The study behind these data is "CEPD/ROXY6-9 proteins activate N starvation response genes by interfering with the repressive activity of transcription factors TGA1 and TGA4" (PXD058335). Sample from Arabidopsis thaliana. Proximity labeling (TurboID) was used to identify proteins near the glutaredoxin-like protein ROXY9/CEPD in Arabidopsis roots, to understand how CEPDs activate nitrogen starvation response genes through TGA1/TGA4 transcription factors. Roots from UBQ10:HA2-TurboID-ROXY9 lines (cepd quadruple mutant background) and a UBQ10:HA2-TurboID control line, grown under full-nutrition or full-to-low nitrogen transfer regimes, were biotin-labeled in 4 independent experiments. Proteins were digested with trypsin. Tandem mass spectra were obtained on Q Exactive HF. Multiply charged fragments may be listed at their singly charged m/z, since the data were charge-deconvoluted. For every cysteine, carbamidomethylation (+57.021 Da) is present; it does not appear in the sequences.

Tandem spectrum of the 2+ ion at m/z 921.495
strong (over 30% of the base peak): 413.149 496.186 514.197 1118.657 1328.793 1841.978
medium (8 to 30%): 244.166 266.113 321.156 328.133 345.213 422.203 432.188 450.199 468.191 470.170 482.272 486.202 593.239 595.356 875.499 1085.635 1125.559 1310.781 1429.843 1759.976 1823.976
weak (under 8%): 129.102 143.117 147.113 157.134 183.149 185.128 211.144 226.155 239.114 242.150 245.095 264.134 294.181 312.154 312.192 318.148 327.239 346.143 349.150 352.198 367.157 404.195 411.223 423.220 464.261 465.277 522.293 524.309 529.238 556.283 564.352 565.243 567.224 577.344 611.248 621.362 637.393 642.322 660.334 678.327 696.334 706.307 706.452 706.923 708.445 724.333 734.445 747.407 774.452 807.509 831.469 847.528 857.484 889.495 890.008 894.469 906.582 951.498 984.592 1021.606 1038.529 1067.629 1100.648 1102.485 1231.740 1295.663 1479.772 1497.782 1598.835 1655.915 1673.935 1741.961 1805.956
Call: [Gln->pyro-Glu]-QGPM[Oxidation]TPLPDVVIIHTPK (0.99)
Mods: cyclisation to pyroglutamate on the N-terminus and oxidation on M4; Bond coverage: 15 of 16; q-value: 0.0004; Residues whose order the peaks leave open: Q1-G2
Assigned peaks:
m/z 129.102: y1-H2O
m/z 147.113: y1
m/z 183.149: internal PL-CO
m/z 211.144: internal PL
m/z 226.155: y2-H2O
m/z 239.114: internal HT
m/z 244.166: y2
m/z 245.095: internal PM[Oxidation]
m/z 266.113: b3
m/z 294.181: internal TPL-H2O
m/z 312.154: internal PDV
m/z 312.192: internal TPL
m/z 328.133: internal PM[Oxidation]T-H2O
m/z 345.213: y3
m/z 346.143: internal PM[Oxidation]T
m/z 349.150: b4-CH4SO
m/z 352.198: internal IHT
m/z 411.223: internal PDVV
m/z 413.149: b4
m/z 423.220: internal PLPD
m/z 450.199: b5-CH4SO
m/z 464.261: y4-H2O
m/z 482.272: y4
m/z 486.202: a5
m/z 496.186: b5-H2O
m/z 514.197: b5
m/z 522.293: internal PLPDV
m/z 524.309: internal PDVVI
m/z 556.283: internal PM[Oxidation]TPL
m/z 577.344: y5-H2O
m/z 593.239: b6-H2O
m/z 595.356: y5
m/z 611.248: b6
m/z 621.362: internal PLPDVV
m/z 637.393: internal PDVVII
m/z 660.334: b7-CH4SO
m/z 696.334: a7
m/z 708.445: y6
m/z 724.333: b7
m/z 807.509: y7
m/z 889.495: precursor-CH4SO++
m/z 906.582: y8
m/z 1021.606: y9
m/z 1100.648: y10-H2O
m/z 1118.657: y10
m/z 1231.740: y11
m/z 1310.781: y12-H2O
m/z 1328.793: y12
m/z 1429.843: y13
m/z 1479.772: b14-H2O
m/z 1497.782: b14
m/z 1598.835: b15
m/z 1655.915: y15-H2O
m/z 1673.935: y15
m/z 1841.978: precursor